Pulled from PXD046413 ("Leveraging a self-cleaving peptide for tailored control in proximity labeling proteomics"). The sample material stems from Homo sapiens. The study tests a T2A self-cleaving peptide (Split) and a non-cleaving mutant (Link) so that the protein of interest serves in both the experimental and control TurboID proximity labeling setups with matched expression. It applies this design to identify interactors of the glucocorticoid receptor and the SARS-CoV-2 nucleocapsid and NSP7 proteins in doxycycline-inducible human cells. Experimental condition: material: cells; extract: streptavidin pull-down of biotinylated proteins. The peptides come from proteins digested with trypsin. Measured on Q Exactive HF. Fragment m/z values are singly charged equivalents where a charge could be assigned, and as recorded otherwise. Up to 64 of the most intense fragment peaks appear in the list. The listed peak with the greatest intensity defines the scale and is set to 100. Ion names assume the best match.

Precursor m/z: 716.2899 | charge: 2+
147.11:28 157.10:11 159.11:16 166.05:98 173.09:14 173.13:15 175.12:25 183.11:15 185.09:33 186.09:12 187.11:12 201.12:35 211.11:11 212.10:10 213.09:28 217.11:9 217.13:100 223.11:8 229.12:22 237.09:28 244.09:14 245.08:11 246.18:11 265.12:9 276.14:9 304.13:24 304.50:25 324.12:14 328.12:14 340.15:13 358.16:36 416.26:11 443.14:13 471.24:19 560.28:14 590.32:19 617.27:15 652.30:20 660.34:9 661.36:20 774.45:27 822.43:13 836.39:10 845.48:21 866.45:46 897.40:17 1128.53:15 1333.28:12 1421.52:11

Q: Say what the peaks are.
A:
166.05  y1 +M(+15.99)
237.09  y2 +A
324.12  y3 +S
213.09  b2 +DP
328.12  b3 +D
443.14  b4 +D
173.09  y2-CH4SO
185.09  a2

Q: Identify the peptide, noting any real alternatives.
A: DPDDDKFFQSAM(+15.99)
Probability: 99%

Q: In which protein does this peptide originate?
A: Small ribosomal subunit protein mS39 (PTCD3, Q96EY7), residues 409 to 420.